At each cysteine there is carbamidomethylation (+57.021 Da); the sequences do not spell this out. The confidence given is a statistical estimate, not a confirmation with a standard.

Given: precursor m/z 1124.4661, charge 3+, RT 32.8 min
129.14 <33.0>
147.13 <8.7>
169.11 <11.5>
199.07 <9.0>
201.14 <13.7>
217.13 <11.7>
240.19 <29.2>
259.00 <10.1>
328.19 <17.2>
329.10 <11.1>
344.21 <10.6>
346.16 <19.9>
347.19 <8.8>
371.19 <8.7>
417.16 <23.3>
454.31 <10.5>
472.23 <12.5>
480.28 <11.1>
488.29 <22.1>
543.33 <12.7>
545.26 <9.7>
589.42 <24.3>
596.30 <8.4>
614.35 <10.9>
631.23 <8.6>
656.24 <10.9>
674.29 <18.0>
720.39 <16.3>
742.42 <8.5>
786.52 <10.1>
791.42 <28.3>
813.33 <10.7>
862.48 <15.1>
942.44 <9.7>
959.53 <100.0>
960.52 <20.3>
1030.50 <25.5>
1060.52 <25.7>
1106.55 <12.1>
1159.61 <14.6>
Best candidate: AEKPMDNSESSEESSDSADSEEAPAAMTAAQAK - 90%
Mods: none
Molecular formula: C132H211N37O62S2
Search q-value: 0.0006
Protein match: Treacle protein (TCOF1, Q13428)
Organism: Homo sapiens
Order taken from the database: A1-E2, K3-S10, S11-E21, Q31-A32
Assignments: 129.14 y(1)-H2O, 147.13 y(1), 201.14 b(2), 328.19 y(3)-H2O, 346.16 y(3), 417.16 y(4), 480.28 y(10)^2, 488.29 y(5), 545.26 b(10)^2, 589.42 y(6), 720.39 y(7), 791.42 y(8), 862.48 y(9), 959.53 y(10), 960.52 y(10)+i, 1030.50 y(11), 1159.61 y(12)

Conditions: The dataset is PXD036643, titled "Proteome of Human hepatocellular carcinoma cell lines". The sample is from Homo sapiens. Sample details: run type: fraction series; strain: HCCLM3; material: cultured cells; health: hepatocellular carcinoma; medium: DMEM with 10% fetal bovine serum; extract: whole-cell lysate tryptic peptides, high-pH reversed-phase fractionated; fraction: 1. Enzyme used for proteolysis: trypsin. The mass spectrometer used was Q Exactive HF, with HCD as the fragmentation method. Expect fragment mass errors of up to 0.5 m/z.